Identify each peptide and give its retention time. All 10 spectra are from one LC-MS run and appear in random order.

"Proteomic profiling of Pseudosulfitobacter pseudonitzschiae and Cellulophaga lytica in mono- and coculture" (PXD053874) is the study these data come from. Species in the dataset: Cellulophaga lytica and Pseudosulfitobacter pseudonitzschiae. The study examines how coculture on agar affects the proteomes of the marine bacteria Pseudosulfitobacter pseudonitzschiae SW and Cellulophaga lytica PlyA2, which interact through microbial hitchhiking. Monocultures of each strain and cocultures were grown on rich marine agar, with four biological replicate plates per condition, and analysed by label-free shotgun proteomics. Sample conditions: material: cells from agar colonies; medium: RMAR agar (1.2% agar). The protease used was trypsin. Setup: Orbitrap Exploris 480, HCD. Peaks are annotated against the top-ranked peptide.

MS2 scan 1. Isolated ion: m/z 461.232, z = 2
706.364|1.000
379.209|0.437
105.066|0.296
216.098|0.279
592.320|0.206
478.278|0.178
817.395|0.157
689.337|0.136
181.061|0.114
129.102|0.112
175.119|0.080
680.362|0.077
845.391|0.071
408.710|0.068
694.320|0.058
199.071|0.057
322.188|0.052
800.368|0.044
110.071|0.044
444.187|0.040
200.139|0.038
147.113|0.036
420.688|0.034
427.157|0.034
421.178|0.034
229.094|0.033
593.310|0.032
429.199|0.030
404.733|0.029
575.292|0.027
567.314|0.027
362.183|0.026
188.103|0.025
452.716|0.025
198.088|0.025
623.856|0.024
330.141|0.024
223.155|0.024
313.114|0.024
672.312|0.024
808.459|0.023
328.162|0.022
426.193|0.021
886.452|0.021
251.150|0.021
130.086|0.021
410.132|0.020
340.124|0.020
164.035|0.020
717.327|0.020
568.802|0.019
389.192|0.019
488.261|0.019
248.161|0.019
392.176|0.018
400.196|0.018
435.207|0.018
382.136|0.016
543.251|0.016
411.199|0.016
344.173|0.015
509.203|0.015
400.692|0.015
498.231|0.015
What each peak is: 175.119 (y1), 188.103 (a2), 198.088 (b2-H2O), 199.071 (b2-NH3), 216.098 (b2), 229.094 (int(NN)), 313.114 (b3-NH3), 322.188 (y2), 328.162 (int(NNV)), 330.141 (b3), 362.183 (y3-NH3), 379.209 (y3), 427.157 (b4-NH3), 444.187 (b4), 452.716 (parent-NH3²⁺), 478.278 (y4), 543.251 (b5), 575.292 (y5-NH3), 592.320 (y5), 689.337 (y6-NH3), 706.364 (y6), 817.395 (y7-NH3)
Candidate: SQNNVGFR (prob. 99%)
RT (min): 12.9

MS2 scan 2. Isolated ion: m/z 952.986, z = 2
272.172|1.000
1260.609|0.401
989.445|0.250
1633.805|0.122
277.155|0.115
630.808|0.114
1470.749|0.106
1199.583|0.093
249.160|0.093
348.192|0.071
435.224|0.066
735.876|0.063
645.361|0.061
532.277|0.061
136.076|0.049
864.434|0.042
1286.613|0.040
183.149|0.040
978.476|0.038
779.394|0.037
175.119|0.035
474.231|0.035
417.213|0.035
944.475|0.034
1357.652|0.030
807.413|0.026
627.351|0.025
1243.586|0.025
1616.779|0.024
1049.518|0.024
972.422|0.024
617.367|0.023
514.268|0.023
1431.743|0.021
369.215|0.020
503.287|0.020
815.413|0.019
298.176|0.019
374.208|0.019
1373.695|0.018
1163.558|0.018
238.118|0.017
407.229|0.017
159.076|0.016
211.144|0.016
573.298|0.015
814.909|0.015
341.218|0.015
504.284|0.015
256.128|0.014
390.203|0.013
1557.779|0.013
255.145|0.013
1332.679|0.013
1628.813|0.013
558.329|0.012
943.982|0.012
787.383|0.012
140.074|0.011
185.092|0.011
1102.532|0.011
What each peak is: 136.076 (immonium Y), 159.076 (int(AS)), 175.119 (y1), 183.149 (int(PI-CO)), 185.092 (int(SP)), 211.144 (int(PI)), 238.118 (int(ASP-H2O)), 249.160 (a2), 255.145 (y2-NH3), 256.128 (int(ASP)), 272.172 (y2), 277.155 (b2), 298.176 (int(SPI)), 348.192 (b3), 369.215 (int(LASP)), 407.229 (a4), 417.213 (b4-H2O), 435.224 (b4), 474.231 (y4), 504.284 (a5), 514.268 (b5-H2O), 532.277 (b5), 573.298 (y5), 617.367 (a6), 627.351 (b6-H2O), 630.808 (y12²⁺), 645.361 (b6), 735.876 (y14²⁺), 779.394 (y15²⁺), 807.413 (y7), 814.909 (y16²⁺), 815.413 (y16²⁺ isotope), 864.434 (y8), 943.982 (parent-H2O²⁺), 944.475 (parent-NH3²⁺), 978.476 (y9), 1049.518 (y10), 1163.558 (y11), 1243.586 (y12-NH3), 1260.609 (y12), 1332.679 (b13), 1373.695 (y13), 1431.743 (b14), 1470.749 (y14), 1557.779 (y15), 1616.779 (b16-NH3), 1628.813 (y16), 1633.805 (b16)
Candidate: YLASPIPNANGPHVSDPR (prob. 99%)
RT (min): 23.0

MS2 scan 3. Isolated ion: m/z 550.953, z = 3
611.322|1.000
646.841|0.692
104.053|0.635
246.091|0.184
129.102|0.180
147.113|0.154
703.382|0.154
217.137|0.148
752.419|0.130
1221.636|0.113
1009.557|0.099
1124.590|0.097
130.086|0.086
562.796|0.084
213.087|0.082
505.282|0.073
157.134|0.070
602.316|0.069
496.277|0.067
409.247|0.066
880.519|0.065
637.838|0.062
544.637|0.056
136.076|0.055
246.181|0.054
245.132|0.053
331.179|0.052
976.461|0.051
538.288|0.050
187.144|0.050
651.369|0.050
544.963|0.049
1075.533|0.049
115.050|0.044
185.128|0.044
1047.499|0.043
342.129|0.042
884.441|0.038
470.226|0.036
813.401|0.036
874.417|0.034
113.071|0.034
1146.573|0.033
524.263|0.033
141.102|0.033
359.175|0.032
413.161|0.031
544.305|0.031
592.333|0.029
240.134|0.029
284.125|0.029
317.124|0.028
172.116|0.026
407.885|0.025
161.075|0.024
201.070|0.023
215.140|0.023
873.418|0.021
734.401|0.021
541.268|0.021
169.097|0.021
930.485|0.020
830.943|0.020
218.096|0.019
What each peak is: 104.053 (immonium M), 115.050 (b2), 129.102 (y1-H2O), 130.086 (y1-NH3), 136.076 (immonium Y), 141.102 (int(AP-CO)), 147.113 (y1), 157.134 (int(IA-CO)), 169.097 (int(AP)), 185.128 (int(IA)), 187.144 (int(TL-CO)), 213.087 (int(PD)), 215.140 (int(TL)), 217.137 (int(MI-CO)), 218.096 (a3), 245.132 (int(MI)), 246.091 (b3), 246.181 (y2), 284.125 (int(APD)), 331.179 (a4), 342.129 (int(PDE)), 359.175 (b4), 409.247 (y3), 470.226 (int(PDEK)), 496.277 (y8-H2O²⁺), 505.282 (y8²⁺), 538.288 (y4), 562.796 (y9²⁺), 602.316 (y10-H2O²⁺), 611.322 (y10²⁺), 637.838 (y11-H2O²⁺), 646.841 (y11²⁺), 651.369 (y5), 703.382 (y12²⁺), 752.419 (y6), 880.519 (y7), 1009.557 (y8), 1124.590 (y9), 1221.636 (y10)
Candidate: GGMIAPDEKTLEYVK (prob. 99%)
RT (min): 25.9

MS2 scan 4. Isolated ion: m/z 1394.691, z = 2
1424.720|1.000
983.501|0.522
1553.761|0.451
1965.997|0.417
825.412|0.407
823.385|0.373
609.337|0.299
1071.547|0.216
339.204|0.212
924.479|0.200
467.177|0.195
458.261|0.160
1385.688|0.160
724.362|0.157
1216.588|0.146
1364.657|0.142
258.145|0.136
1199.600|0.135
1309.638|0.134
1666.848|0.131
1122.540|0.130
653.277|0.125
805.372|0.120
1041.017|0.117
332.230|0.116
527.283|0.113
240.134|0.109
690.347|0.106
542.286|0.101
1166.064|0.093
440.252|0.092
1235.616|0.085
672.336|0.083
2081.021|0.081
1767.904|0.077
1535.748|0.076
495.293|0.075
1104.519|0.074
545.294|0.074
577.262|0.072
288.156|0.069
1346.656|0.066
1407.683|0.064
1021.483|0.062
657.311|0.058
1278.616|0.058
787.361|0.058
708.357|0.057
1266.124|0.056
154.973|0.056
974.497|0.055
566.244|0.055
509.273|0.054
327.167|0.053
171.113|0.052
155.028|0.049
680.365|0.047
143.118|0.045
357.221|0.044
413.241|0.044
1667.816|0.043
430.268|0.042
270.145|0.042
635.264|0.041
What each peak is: 143.118 (a2), 171.113 (b2), 240.134 (b3-H2O), 258.145 (b3), 270.145 (int(SVT-H2O)), 288.156 (int(SVT)), 332.230 (y3), 339.204 (b4-H2O), 413.241 (int(PTTI)), 430.268 (a5), 440.252 (b5-H2O), 458.261 (b5), 467.177 (int(TSYD)), 495.293 (y4), 527.283 (b6-H2O), 542.286 (int(PTTIE)), 545.294 (b6), 609.337 (y5), 680.365 (a7), 690.347 (b7-H2O), 708.357 (b7), 724.362 (y6), 805.372 (b8-H2O), 823.385 (b8), 825.412 (y7), 924.479 (y8), 974.497 (y17-H2O²⁺), 983.501 (y17²⁺), 1021.483 (b10), 1041.017 (y18²⁺), 1071.547 (y9), 1104.519 (b11-H2O), 1122.540 (b11), 1166.064 (y20²⁺), 1199.600 (y10), 1216.588 (y21²⁺), 1235.616 (b12), 1266.124 (y22²⁺), 1309.638 (y23²⁺), 1346.656 (b13-H2O), 1364.657 (b13), 1385.688 (parent-H2O²⁺), 1407.683 (y12-NH3), 1424.720 (y12), 1535.748 (y13-H2O), 1553.761 (y13), 1666.848 (y14), 1767.904 (y15), 1965.997 (y17), 2081.021 (y18)
Candidate: GISVTSYDPTTIEPQQFVTDNYGKK (prob. 99%)
RT (min): 33.1

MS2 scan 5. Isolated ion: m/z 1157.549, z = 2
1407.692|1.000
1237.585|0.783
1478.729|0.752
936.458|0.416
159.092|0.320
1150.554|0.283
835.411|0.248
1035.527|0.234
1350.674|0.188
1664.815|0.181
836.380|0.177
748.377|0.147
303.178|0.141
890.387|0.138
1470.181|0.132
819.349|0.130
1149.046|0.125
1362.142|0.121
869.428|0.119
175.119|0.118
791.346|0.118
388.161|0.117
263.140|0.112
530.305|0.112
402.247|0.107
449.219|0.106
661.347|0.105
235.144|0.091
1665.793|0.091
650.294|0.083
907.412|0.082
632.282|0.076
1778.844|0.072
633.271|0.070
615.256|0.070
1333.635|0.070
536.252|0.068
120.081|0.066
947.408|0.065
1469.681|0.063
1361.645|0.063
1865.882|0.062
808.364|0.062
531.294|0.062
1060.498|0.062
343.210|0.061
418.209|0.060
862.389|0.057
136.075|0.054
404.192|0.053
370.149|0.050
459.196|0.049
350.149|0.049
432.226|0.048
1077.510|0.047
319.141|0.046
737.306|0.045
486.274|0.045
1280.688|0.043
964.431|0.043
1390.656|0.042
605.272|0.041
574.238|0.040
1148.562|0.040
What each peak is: 136.075 (immonium Y), 159.092 (immonium W), 175.119 (y1), 235.144 (a2), 263.140 (b2), 303.178 (y2), 350.149 (int(YW)), 370.149 (int(WSN-H2O)), 388.161 (int(WSN)), 402.247 (y3), 449.219 (b3), 459.196 (int(SNWA)), 530.305 (y4), 536.252 (b4), 574.238 (int(WSNW)), 632.282 (b5-H2O), 633.271 (b5-NH3), 650.294 (b5), 661.347 (y5), 748.377 (y6), 819.349 (b6-NH3), 835.411 (y7), 836.380 (b6), 890.387 (b7-NH3), 907.412 (b7), 936.458 (y8), 947.408 (b8-NH3), 964.431 (b8), 1035.527 (y9), 1060.498 (b9-NH3), 1077.510 (b9), 1149.046 (parent-NH3²⁺), 1150.554 (y10), 1237.585 (y11), 1333.635 (y12-NH3), 1350.674 (y12), 1390.656 (y13-NH3), 1407.692 (y13), 1478.729 (y14), 1664.815 (y15), 1778.844 (y16), 1865.882 (y17)
Candidate: VYWSNWAGLSDVTSSMQVQR (prob. 99%)
Another precursor seems to contribute: IGFNVSEGPEIEDDWHNFTALNLPEYHPAR (3+), giving 343.210 (y3), 432.226 (b4), 531.294 (b5), 869.428 (y7)
RT (min): 42.9

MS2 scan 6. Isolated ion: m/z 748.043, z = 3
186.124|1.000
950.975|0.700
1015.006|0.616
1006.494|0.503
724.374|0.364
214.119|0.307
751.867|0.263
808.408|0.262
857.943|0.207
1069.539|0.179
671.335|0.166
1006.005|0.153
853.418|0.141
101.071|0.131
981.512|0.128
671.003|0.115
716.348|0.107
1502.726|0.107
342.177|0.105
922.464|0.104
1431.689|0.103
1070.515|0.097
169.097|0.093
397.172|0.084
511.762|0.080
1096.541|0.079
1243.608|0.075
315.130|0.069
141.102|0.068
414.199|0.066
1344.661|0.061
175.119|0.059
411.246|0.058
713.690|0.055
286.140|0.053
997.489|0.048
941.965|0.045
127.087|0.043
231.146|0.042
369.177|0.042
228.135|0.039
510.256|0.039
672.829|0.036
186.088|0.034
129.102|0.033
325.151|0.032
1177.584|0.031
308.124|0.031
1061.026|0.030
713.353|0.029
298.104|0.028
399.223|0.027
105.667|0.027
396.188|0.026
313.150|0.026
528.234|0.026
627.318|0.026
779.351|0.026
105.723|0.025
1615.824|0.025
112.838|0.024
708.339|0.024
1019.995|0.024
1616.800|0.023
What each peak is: 101.071 (immonium Q), 175.119 (y1), 186.088 (int(QG)), 186.124 (a2), 214.119 (b2), 228.135 (int(VQ)), 286.140 (int(GEV)), 315.130 (int(QGE)), 325.151 (b3-NH3), 342.177 (b3), 399.223 (int(GEVI)), 411.246 (y3), 414.199 (int(VQGE)), 672.829 (y11²⁺), 716.348 (y12²⁺), 724.374 (y6), 751.867 (y13²⁺), 808.408 (b15²⁺), 853.418 (y7), 857.943 (y15²⁺), 922.464 (y16²⁺), 941.965 (y17-H2O²⁺), 950.975 (y17²⁺), 981.512 (y8), 1006.005 (y18-H2O²⁺), 1006.494 (y18-NH3²⁺), 1015.006 (y18²⁺), 1096.541 (y9), 1243.608 (y10), 1344.661 (y11), 1431.689 (y12), 1502.726 (y13)
Candidate: NVQGEVIASTFDKEPSEHVR (prob. 99%)
RT (min): 24.6

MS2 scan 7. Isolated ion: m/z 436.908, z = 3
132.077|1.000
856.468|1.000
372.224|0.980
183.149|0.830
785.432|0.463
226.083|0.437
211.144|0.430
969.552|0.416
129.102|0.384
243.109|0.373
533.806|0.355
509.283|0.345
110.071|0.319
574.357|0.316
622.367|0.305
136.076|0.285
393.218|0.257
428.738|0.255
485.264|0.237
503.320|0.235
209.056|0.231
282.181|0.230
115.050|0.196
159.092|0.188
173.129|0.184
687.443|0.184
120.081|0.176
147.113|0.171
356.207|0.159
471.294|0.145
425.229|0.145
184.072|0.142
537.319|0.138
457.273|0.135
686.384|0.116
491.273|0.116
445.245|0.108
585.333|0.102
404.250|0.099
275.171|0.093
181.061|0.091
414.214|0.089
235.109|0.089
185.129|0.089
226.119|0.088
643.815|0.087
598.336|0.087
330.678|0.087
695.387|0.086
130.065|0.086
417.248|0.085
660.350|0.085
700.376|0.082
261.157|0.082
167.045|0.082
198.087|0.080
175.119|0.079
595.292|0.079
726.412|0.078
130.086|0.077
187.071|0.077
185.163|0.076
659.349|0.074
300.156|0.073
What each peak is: 110.071 (immonium H), 129.102 (y1-H2O), 130.086 (y1-NH3), 136.076 (immonium Y), 147.113 (y1), 183.149 (int(PL-CO)), 185.129 (int(LA)), 211.144 (int(PL)), 226.083 (b2-NH3), 226.119 (int(QP)), 235.109 (int(AY)), 243.109 (b2), 275.171 (y3), 282.181 (int(PLA)), 356.207 (y10³⁺), 372.224 (y4), 393.218 (y7²⁺), 414.214 (int(YIH)), 428.738 (y8²⁺), 445.245 (int(PLAY)), 509.283 (y5), 533.806 (y10²⁺), 622.367 (y6), 695.387 (int(PLAYIH)), 785.432 (y7), 856.468 (y8), 969.552 (y9)
Candidate: NQPLAYIHPGAK (prob. 99%)
RT (min): 20.3

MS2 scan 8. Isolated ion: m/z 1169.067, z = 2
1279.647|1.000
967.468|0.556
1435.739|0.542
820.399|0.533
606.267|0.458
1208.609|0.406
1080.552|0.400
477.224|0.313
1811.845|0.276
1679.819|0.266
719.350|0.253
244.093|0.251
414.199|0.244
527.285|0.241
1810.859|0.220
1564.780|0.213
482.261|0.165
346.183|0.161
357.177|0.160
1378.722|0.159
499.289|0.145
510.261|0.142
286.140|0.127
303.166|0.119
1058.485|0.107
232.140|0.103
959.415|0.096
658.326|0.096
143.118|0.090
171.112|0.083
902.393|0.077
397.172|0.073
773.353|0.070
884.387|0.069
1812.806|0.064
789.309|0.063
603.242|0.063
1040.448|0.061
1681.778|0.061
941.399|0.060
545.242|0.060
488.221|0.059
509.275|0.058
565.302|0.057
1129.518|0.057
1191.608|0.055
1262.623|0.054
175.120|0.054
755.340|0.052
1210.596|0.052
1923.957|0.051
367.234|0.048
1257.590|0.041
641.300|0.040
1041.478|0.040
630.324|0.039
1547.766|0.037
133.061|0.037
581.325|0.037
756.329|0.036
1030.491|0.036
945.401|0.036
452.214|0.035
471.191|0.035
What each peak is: 143.118 (a2), 171.112 (b2), 175.120 (y1), 232.140 (y2), 244.093 (int(DQ)), 286.140 (b3), 346.183 (y3), 357.177 (int(IDQ)), 397.172 (b4-NH3), 414.199 (b4), 477.224 (y4), 488.221 (int(DQLM)), 499.289 (a5), 509.275 (b5-H2O), 510.261 (b5-NH3), 527.285 (b5), 606.267 (y5), 630.324 (a6), 641.300 (b6-NH3), 658.326 (b6), 719.350 (y6), 755.340 (b7-H2O), 756.329 (b7-NH3), 773.353 (b7), 820.399 (y7), 884.387 (b8-H2O), 902.393 (b8), 941.399 (b9-H2O), 959.415 (b9), 967.468 (y8), 1030.491 (a10), 1058.485 (b10), 1080.552 (y9), 1129.518 (b11), 1208.609 (y10), 1257.590 (b12), 1262.623 (y11-NH3), 1279.647 (y11), 1378.722 (y12), 1435.739 (y13), 1547.766 (y14-NH3), 1564.780 (y14), 1679.819 (y15), 1810.859 (y16)
Candidate: GIDQLMDEGVAQLFTLEMNGR (prob. 99%)
RT (min): 56.5

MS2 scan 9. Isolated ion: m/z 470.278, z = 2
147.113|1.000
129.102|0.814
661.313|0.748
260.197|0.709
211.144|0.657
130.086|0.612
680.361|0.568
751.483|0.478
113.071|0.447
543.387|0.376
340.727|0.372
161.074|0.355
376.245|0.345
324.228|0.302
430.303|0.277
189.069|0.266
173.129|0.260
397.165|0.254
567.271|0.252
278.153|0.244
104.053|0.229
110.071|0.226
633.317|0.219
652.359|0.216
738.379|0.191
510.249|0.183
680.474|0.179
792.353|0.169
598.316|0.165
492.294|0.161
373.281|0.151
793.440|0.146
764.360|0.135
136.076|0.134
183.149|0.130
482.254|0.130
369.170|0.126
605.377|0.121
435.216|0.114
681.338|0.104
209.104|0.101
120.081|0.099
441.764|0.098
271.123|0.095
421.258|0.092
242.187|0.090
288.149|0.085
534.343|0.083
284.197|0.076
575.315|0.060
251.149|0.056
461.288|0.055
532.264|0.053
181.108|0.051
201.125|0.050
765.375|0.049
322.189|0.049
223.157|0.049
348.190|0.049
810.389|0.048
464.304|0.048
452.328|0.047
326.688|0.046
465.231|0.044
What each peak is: 104.053 (immonium M), 110.071 (immonium H), 129.102 (y1-H2O), 130.086 (y1-NH3), 147.113 (y1), 161.074 (a2), 181.108 (int(AH-CO)), 189.069 (b2), 209.104 (int(AH)), 223.157 (int(HI-CO)), 242.187 (y2-H2O), 251.149 (int(HI)), 260.197 (y2), 284.197 (int(IGL)), 322.189 (int(AHI)), 340.727 (y6²⁺), 369.170 (a4), 373.281 (y3), 376.245 (y7²⁺), 397.165 (b4), 421.258 (int(HIGL)), 430.303 (y4), 441.764 (y8²⁺), 482.254 (a5), 510.249 (b5), 543.387 (y5), 567.271 (b6), 652.359 (a7), 680.361 (b7), 751.483 (y7), 793.440 (b8)
Candidate: GMAHIGLIK (prob. 99%)
RT (min): 21.5

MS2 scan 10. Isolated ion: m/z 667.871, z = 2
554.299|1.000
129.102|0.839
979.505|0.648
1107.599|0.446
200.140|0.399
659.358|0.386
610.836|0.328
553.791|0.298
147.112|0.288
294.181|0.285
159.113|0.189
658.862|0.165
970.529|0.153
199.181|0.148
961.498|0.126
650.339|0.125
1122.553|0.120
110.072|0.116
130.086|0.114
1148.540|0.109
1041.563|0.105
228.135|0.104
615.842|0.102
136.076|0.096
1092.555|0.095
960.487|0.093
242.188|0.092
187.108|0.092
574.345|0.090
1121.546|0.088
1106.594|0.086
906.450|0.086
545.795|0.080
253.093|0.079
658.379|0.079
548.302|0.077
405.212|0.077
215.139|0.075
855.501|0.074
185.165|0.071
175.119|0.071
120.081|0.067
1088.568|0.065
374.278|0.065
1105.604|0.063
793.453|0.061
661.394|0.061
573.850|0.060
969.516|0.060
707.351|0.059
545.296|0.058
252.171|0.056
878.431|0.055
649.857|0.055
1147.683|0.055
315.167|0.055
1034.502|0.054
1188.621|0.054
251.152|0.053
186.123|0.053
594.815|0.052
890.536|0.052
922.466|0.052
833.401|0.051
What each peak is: 120.081 (immonium F), 129.102 (y1-H2O), 130.086 (y1-NH3), 147.112 (y1), 186.123 (int(KG)), 200.140 (a2), 228.135 (b2), 242.188 (int(LK)), 294.181 (y2), 315.167 (int(KGE)), 405.212 (y3-H2O), 545.296 (y9-H2O²⁺), 545.795 (y9-NH3²⁺), 554.299 (y9²⁺), 594.815 (b10²⁺), 610.836 (y10²⁺), 658.862 (parent-H2O²⁺), 659.358 (parent-NH3²⁺), 793.453 (y6), 961.498 (y8-H2O), 979.505 (y8), 1041.563 (b9), 1107.599 (y9), 1188.621 (b10)
Candidate: NLKGEKLEEFK (prob. 99%)
RT (min): 15.5